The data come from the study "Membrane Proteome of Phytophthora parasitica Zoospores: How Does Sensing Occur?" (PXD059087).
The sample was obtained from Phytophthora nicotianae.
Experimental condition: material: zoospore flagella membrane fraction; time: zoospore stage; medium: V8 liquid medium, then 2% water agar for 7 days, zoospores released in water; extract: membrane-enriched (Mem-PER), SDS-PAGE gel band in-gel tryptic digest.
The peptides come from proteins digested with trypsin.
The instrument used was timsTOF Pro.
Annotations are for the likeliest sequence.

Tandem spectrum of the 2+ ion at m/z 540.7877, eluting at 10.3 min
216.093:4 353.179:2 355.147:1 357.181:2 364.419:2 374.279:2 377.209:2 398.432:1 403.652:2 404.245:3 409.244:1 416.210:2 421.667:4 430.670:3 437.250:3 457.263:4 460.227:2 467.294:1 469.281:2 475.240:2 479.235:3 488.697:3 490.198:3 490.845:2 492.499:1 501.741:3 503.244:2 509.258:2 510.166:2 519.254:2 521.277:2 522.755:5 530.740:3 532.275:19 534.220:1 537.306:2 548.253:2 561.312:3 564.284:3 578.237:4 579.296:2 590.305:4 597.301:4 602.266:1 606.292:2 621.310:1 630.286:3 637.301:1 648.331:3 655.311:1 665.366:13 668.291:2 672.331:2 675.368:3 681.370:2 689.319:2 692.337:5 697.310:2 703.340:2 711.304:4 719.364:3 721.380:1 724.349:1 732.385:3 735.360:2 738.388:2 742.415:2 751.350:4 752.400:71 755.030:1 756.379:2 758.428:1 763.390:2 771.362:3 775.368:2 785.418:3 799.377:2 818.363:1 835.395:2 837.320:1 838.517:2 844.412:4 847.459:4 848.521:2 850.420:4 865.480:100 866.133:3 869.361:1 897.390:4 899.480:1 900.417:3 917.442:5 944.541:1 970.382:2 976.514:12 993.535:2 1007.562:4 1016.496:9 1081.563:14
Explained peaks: 409.244 [y3], 416.210 [b4], 519.254 [int. QQYV], 532.275 [precursor-NH3 2+], 537.306 [y4], 648.331 [y5-NH3], 655.311 [b6-NH3], 665.366 [y5], 672.331 [b6], 735.360 [y6-NH3], 752.400 [y6], 818.363 [b7-NH3], 835.395 [b7], 847.459 [y7-H2O], 865.480 [y7], 917.442 [b8-NH3], 976.514 [y8-NH3], 993.535 [y8]
Best hit: SQLSQQYVK
Match confidence: 99%
Not ruled out: -
Formula: C47H77N13O16; Bond coverage: 7 of 8; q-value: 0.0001; Residues the ladder does not order: V8-K9